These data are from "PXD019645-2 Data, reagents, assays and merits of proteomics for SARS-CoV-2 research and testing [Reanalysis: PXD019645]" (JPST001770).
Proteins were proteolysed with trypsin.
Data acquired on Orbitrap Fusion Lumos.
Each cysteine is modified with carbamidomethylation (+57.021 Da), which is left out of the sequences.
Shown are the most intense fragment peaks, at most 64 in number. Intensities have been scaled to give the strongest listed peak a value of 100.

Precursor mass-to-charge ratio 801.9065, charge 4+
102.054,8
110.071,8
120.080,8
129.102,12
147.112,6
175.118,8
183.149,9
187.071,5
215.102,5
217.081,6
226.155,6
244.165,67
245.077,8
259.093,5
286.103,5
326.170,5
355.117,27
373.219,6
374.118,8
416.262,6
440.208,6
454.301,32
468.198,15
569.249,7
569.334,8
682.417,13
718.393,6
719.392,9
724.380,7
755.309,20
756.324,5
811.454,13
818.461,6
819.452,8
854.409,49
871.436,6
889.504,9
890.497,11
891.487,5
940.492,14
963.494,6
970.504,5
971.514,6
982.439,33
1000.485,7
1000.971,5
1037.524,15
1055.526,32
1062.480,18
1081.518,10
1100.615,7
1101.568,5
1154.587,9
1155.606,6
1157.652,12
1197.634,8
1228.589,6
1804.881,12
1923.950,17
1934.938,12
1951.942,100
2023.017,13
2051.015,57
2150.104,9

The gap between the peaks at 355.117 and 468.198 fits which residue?
Spacing 113.081 -> leucine or isoleucine (L/I), residue mass 113.084.

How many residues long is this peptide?
Number of residues: 28.

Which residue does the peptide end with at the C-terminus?
K (lysine).

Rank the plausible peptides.
CGHLTADVQVFPRPEPFVVDEEIDPIPK (99%)

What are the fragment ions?
imm. E at 102.054, imm. H at 110.071, imm. F at 120.080, y(1)-H2O at 129.102, y(1) at 147.112, AD internal at 187.071, DV internal at 215.102, DE-CO internal at 217.081, y(2)-H2O at 226.155, y(2) at 244.165, DE internal at 245.077, EE internal at 259.093, IDP internal at 326.170, b(3) at 355.117, DEE internal at 374.118, a(4) at 440.208, y(4) at 454.301, b(4) at 468.198, b(5) at 569.249, y(5) at 569.334, y(6) at 682.417, PRPEPF internal at 724.380, b(7) at 755.309, y(7) at 811.454, b(15)++ at 854.409, y(8) at 940.492, b(9) at 982.439, y(9)-H2O at 1037.524, y(9) at 1055.526, b(10) at 1081.518, y(10) at 1154.587, b(11) at 1228.589, b(16) at 1804.881, a(17) at 1923.950, b(17)-NH3 at 1934.938, b(17) at 1951.942, a(18) at 2023.017, b(18) at 2051.015, b(19) at 2150.104

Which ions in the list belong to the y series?
y1, y2, y4, y5, y6, y7, y8, y9 and y10.